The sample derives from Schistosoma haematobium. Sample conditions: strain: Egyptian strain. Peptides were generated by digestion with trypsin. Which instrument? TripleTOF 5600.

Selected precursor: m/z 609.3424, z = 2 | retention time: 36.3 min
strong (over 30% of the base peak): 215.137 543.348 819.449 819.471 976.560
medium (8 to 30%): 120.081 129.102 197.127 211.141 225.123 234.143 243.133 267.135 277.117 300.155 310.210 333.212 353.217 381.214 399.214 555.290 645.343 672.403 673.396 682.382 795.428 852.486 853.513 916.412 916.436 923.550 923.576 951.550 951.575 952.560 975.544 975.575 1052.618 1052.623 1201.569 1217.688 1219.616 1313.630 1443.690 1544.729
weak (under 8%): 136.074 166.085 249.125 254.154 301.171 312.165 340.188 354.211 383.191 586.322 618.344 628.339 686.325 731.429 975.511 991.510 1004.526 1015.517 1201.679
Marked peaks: 234.14 is y2 +SK, 333.21 is y3 +V, 543.35 is y5 +PL, 975.54 is y9, 243.13 is b2 +EL, 300.16 is b3 +G, 129.10 is y1-H2O, 225.12 is b2-H2O, 381.21 is b4-H2O, 215.14 is a2, 310.21 is internal PLV, 340.19 is internal EPL, 120.08 is immonium F
Candidates:
1) ELGVFEPLVSK | 0.50
2) EIGVFEPLVSK | 0.50
Precursor neutral mass: 1216.670 Da